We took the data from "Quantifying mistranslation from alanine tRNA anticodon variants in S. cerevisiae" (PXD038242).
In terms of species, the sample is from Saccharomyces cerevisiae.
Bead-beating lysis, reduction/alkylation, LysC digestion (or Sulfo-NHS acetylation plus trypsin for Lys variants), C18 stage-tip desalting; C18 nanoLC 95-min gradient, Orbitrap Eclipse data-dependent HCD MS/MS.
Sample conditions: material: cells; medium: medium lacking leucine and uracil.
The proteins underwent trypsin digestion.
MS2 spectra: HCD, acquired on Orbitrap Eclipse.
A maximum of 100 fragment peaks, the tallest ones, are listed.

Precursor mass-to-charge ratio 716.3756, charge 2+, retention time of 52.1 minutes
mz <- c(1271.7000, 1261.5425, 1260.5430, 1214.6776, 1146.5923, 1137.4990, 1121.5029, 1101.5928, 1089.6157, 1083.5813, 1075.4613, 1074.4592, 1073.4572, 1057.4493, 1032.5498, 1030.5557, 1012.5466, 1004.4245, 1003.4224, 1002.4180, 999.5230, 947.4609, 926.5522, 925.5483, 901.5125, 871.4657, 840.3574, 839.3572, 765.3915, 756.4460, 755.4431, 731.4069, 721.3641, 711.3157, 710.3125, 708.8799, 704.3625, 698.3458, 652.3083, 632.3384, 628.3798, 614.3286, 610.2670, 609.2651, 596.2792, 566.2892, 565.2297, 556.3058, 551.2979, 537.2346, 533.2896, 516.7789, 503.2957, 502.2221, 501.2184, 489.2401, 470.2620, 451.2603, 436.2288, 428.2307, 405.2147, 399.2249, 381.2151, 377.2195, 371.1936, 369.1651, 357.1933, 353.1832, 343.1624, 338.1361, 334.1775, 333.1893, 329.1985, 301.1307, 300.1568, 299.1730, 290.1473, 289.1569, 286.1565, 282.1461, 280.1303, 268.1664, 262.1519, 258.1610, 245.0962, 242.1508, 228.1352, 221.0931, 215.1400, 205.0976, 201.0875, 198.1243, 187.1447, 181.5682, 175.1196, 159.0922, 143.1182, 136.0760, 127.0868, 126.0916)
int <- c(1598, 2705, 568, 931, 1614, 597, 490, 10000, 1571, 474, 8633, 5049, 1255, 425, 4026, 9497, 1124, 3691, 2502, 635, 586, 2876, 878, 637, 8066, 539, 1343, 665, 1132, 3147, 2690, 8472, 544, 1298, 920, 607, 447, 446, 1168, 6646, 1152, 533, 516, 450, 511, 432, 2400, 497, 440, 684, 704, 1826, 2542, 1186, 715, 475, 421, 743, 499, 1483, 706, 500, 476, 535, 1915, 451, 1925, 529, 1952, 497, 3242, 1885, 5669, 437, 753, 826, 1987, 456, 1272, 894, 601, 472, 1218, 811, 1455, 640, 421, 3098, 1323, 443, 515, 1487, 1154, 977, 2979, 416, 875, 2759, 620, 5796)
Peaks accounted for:
imm(K(ac)-NH3): 126.0916
y8: 1032.5498
y1: 175.1196
imm(Y): 136.0760
y2: 290.1473
y8 2+: 516.7789
y9: 1146.5923
b2: 286.1565
y5: 652.3083
y6: 765.3915
imm(K(ac)): 143.1182
a2: 258.1610
y4: 489.2401
imm(W): 159.0922
Top hit: VWNPK[Acetyl]IYAQDR
Confidence: 90%
Formula: C66H98N18O18 | Calculated mass: 1430.7306 Da | Precursor error: +4.2 ppm | Bonds covered: 7 of 10 | Source protein: Poly(A) polymerase (PAP1, P29468) | Protein positions: 286-296 | Taxon: Saccharomyces cerevisiae | Observed mass: 1430.737 Da | Residues whose order the peaks leave open: V1-W2, P4-K5, A8-Q9